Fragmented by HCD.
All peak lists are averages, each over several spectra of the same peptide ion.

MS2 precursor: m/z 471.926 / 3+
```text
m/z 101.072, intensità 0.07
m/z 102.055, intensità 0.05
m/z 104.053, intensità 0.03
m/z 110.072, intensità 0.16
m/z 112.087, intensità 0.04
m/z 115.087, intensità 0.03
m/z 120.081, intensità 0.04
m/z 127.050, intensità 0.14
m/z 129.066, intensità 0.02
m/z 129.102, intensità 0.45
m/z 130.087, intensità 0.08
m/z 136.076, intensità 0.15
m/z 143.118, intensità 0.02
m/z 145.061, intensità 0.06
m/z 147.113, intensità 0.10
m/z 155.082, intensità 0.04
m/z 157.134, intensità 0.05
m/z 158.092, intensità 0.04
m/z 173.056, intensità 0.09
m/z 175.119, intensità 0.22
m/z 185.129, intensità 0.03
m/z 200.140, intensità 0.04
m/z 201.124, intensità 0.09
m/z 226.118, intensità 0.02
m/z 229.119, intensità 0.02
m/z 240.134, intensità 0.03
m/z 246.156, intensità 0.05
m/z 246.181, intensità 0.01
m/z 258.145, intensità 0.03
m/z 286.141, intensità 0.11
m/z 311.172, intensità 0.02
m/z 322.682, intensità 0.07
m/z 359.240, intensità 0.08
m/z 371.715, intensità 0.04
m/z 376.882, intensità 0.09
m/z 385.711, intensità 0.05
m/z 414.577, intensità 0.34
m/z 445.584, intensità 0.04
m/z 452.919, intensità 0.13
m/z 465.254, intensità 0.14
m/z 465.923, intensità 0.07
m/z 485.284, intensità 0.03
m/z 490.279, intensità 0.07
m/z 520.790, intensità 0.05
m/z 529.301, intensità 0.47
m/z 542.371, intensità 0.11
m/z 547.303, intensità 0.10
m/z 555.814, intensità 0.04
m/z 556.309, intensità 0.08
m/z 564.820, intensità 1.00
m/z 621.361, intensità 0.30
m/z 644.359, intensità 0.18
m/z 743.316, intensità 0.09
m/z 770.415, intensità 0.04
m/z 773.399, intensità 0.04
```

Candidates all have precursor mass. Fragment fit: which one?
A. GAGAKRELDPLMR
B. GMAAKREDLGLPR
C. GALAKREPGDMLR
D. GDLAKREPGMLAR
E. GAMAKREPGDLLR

Answer: D
Matched b and y ion counts: 2 for A, 1 for B, 2 for C, 16 for D and 2 for E.

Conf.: confident, 99%
Annotated peaks:
175.119	y1
246.156	y2
359.240	y3
490.279	y4
547.303	y5
644.359	y6
322.682	y6^2+
773.399	y7
465.254	y8^2+
529.301	y9^2+
564.820	y10^2+
376.882	y10^3+
621.361	y11^2+
414.577	y11^3+
452.919	y12^3+
173.056	b2
286.141	b3
770.415	b7
385.711	b7^2+
158.092	y1-NH3
520.790	y9-NH3^2+
555.814	y10-H2O^2+
556.309	y10-NH3^2+
145.061	a2
258.145	a3
465.923	prec-H2O^3+
155.082	PG internal
157.134	LA-CO internal
185.129	LA internal
200.140	AK internal
201.124	DL-CO internal
229.119	DL internal
485.284	AKRE internal
102.055	immonium E
104.053	immonium M
112.087	immonium R-NH3